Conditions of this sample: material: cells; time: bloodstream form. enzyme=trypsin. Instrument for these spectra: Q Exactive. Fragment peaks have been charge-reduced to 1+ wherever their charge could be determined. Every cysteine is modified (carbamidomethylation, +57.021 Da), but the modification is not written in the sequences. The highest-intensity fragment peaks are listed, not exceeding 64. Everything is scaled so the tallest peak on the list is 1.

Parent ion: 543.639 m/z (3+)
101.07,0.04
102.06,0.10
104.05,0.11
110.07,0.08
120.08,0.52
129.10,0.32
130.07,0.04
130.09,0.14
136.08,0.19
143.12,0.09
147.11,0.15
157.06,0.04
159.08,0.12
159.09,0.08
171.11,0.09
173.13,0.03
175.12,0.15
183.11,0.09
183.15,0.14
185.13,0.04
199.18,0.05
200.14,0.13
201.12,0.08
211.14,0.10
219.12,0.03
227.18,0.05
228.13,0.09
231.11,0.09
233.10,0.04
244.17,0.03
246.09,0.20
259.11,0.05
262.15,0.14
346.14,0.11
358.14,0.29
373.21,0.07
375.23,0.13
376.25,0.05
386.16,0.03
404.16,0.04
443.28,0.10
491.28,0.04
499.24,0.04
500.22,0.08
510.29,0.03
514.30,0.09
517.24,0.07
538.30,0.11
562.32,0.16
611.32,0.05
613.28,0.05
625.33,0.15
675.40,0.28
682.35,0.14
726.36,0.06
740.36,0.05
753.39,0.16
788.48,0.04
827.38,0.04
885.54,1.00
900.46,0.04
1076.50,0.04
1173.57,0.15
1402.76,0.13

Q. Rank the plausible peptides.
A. GGLGTMNIPILADKTK
Certainty: firm, 99%

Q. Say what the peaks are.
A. y8 885.54; y1-H2O 129.10; y6 675.40; y5 562.32; y1 147.11; y1-NH3 130.09; a3 200.14; immonium M 104.05; y8^2 443.28; b3 228.13; b6 517.24; b8-H2O 726.36; b7-H2O 613.28; y3 376.25; b6-H2O 499.24; internal GTMN 404.16; y4 491.28; y7 788.48; internal PILAD 510.29

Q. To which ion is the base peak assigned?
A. mz=885.54; ion=y8; description=the last 8 residues (PILADKTK), charge 1+